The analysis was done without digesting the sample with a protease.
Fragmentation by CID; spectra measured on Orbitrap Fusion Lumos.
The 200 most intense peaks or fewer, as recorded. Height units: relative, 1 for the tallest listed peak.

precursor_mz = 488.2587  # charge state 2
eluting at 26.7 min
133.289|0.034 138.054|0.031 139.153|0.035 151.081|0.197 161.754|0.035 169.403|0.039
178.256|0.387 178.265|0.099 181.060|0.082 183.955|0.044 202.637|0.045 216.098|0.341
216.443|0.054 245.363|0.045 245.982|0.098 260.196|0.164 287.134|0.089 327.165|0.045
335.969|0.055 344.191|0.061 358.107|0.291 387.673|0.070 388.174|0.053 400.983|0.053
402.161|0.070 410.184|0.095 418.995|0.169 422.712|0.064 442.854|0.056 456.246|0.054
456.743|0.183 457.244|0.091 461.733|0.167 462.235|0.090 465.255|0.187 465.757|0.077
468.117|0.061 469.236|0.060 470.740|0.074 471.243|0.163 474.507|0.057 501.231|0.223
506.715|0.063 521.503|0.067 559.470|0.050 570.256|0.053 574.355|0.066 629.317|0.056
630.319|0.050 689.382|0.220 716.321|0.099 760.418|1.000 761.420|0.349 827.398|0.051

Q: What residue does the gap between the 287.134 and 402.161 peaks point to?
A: Difference 115.027, in line with aspartate (D) (residue mass 115.027).

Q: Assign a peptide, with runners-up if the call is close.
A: SQADVSQKL (99%)

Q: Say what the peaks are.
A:
  216.098 b2
  260.196 y2
  287.134 b3
  344.191 int(SQK)
  402.161 b4
  422.712 b8^2+
  501.231 b5
  570.256 b6-H2O
  574.355 y5
  689.382 y6
  716.321 b7
  760.418 y7
  761.420 y7 isotope

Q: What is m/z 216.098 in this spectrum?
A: The ion b2 accounts for m/z 216.098: the first 2 residues (SQ), charge 1+.